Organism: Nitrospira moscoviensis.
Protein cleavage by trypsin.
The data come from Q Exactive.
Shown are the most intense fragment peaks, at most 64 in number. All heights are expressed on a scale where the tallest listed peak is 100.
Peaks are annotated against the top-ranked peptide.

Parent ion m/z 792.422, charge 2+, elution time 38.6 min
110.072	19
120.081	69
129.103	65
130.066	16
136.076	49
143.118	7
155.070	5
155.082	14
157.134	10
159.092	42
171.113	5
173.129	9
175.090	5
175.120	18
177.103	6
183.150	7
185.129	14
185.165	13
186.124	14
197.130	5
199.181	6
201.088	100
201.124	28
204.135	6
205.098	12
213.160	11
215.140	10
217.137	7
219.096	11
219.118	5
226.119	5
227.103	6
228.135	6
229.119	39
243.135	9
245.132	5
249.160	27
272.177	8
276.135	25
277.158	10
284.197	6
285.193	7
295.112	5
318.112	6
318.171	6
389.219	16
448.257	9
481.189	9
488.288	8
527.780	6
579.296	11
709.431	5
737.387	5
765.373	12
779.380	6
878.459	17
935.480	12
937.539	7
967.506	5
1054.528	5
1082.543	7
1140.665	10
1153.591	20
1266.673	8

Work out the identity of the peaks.
201.088 is y2-H2O | 120.081 is immonium F | 129.103 is a2 | 136.076 is immonium Y | 159.092 is immonium W | 229.119 is int VE | 201.124 is int VE-CO | 276.135 is int GFA | 1153.591 is b10 | 878.459 is b7 | 389.219 is int IGFA | 185.129 is int AL | 186.124 is int GK | 185.165 is int LV-CO | 205.098 is int GF | 765.373 is b6 | 935.480 is b8 | 219.096 is y2 | 579.296 is b5 | 213.160 is int LV | 157.134 is int AL-CO | 448.257 is b4 | 481.189 is int YMW | 1266.673 is b11 | 285.193 is b3 | 1082.543 is b9 | 143.118 is int IG-CO | 177.103 is int GF-CO | 284.197 is int ALV | 318.171 is y3 | 295.112 is int YM | 171.113 is int IG

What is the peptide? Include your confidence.
VGKYMWIGFALVEA
ID confidence: very high, 99%

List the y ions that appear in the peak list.
y2 and y3.

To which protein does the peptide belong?
ATP synthase subunit c (atpE, A0A0K2GHY7), residues 36 to 49.

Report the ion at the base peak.
m/z 201.088 = y2-H2O; the last 2 residues (EA), charge 1+ after loss of water.

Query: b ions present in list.
b3, b4, b5, b6, b7, b8, b9, b10 and b11.